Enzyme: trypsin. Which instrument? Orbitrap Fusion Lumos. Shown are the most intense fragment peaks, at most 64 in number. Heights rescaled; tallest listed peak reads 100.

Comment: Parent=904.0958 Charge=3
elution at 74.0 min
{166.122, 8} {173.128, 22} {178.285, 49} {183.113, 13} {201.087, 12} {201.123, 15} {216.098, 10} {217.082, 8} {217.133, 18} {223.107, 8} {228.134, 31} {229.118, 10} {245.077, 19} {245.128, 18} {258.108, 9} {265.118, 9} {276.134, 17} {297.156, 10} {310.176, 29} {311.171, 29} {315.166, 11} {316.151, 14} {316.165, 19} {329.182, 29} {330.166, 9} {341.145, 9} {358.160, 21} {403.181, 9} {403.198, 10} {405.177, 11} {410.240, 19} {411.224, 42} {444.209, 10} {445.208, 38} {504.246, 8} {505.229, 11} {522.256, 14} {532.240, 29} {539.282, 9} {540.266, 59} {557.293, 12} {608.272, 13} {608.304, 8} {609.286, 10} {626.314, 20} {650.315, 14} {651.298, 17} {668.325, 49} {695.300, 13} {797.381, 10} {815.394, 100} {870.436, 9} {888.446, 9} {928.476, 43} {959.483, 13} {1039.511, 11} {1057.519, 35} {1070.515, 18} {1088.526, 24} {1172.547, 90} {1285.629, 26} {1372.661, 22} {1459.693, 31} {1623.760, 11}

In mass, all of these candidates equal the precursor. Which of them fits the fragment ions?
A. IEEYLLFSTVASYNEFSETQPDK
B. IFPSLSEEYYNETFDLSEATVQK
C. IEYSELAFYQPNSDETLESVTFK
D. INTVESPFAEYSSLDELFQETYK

Answer: D, INTVESPFAEYSSLDELFQETYK. b and y ions with a match: 1 for A, 0 for B, 0 for C and 17 for D.

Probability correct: 0.99
What each peak is: 310.176 [y2]; 411.224 [y3]; 540.266 [y4]; 668.325 [y5]; 815.394 [y6]; 928.476 [y7]; 1057.519 [y8]; 1172.547 [y9]; 1285.629 [y10]; 1372.661 [y11]; 1459.693 [y12]; 228.134 [b2]; 329.182 [b3]; 557.293 [b5]; 888.446 [b8]; 959.483 [b9]; 1088.526 [b10]; 522.256 [y4-H2O]; 650.315 [y5-H2O]; 651.298 [y5-NH3]; 797.381 [y6-H2O]; 1039.511 [y8-H2O]; 311.171 [b3-H2O]; 410.240 [b4-H2O]; 539.282 [b5-H2O]; 626.314 [b6-H2O]; 870.436 [b8-H2O]; 1070.515 [b10-H2O]; 173.128 [internal TV-CO]; 183.113 [internal TV-H2O]; 201.087 [internal AE]; 201.123 [internal TV]; 216.098 [internal NT]; 217.082 [internal ES]; 217.133 [internal PF-CO]; 229.118 [internal VE]; 245.077 [internal DE]; 245.128 [internal PF]; 258.108 [internal QE]; 265.118 [internal TY]; 276.134 [internal FQ]; 297.156 [internal NTV-H2O]; 315.166 [internal NTV]; 316.151 [internal VES]; 316.165 [internal PFA]; 330.166 [internal TVE]; 358.160 [internal LDE]; 403.181 [internal SSLD]; 403.198 [internal SPFA]; 405.177 [internal FQE]; 444.209 [internal NTVE]; 445.208 [internal PFAE]; 505.229 [internal DELF]; 608.272 [internal PFAEY]; 695.300 [internal PFAEYS]